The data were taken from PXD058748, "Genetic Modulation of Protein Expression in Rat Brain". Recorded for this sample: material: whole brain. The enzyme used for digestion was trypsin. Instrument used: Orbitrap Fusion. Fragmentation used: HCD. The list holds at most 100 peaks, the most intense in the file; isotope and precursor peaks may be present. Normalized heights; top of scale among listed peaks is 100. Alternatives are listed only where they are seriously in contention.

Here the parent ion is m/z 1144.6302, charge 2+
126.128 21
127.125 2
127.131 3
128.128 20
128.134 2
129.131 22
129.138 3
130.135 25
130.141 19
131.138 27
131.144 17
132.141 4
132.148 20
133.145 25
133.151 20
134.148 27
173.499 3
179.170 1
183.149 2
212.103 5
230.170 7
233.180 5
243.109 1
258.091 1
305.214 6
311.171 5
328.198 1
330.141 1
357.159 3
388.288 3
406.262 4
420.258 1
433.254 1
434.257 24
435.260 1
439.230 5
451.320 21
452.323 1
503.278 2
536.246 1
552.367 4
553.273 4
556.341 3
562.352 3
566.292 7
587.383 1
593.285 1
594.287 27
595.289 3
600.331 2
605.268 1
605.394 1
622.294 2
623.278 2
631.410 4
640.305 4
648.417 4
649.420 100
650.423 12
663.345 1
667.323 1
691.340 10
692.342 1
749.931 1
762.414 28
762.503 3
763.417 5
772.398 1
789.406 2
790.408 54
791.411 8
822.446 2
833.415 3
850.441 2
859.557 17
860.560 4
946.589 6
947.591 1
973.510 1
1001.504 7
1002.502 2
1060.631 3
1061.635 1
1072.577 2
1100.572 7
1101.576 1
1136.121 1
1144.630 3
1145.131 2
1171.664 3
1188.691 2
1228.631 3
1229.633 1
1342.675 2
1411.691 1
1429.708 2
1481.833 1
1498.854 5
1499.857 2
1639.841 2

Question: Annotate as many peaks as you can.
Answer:
m/z 649.420: y3
m/z 790.408: b4
m/z 762.414: a4
m/z 131.138: reporter
m/z 134.148: reporter
m/z 594.287: b2
m/z 133.145: reporter
m/z 130.135: reporter
m/z 434.257: b1
m/z 129.131: reporter
m/z 451.320: y1
m/z 126.128: reporter
m/z 133.151: reporter
m/z 128.128: reporter
m/z 132.148: reporter
m/z 130.141: reporter
m/z 131.144: reporter
m/z 859.557: y5
m/z 650.423: y3 iso1
m/z 691.340: b3
m/z 791.411: b4 iso1
m/z 566.292: a2
m/z 1001.504: b6
m/z 1100.572: b7
m/z 946.589: y6
m/z 305.214: cleaved tag
m/z 1498.854: y11
m/z 212.103: PN internal
m/z 439.230: PNVQ internal
m/z 763.417: a4 iso1
m/z 311.171: VPN internal
m/z 132.141: reporter
m/z 406.262: a1
m/z 640.305: PNVQNS internal
m/z 552.367: y2
m/z 860.560: y5 iso1
m/z 631.410: y3-H2O
m/z 553.273: PNVQN internal
m/z 357.159: C[Carbamidomethyl]PV internal
m/z 1228.631: b8
m/z 1060.631: y7
m/z 595.289: b2 iso1
m/z 129.138: reporter
m/z 1171.664: y8-NH3
m/z 127.131: reporter
m/z 1144.630: precursor++
m/z 762.503: y4
m/z 1429.708: b10
m/z 1072.577: a7
m/z 1002.502: b6 iso1
m/z 1499.857: y11 iso1
m/z 127.125: reporter
m/z 1342.675: b9
m/z 128.134: reporter
m/z 1188.691: y8
m/z 1145.131: precursor++ iso1
m/z 1639.841: b12
m/z 452.323: y1 iso1
m/z 947.591: y6 iso1
m/z 749.931: y11++
m/z 1101.576: b7 iso1
m/z 692.342: b3 iso1
m/z 243.109: QN internal
m/z 1481.833: y11-NH3
m/z 1061.635: y7 iso1
m/z 435.260: b1 iso1
m/z 973.510: a6
m/z 1136.121: precursor-NH3++
m/z 772.398: b4-H2O
m/z 258.091: C[Carbamidomethyl]P internal
m/z 663.345: a3
m/z 1229.633: b8 iso1
m/z 330.141: QNS internal
m/z 1411.691: b10-H2O

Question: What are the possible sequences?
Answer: {"[TMTpro]-EC[Carbamidomethyl]PVPNVQNSPIPTK[TMTpro]": "99%"}

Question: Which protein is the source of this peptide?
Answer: AP2-associated protein kinase 1 (Aak1, P0C1X8), residues 317 to 331 (other genes whose proteins hold it: 1).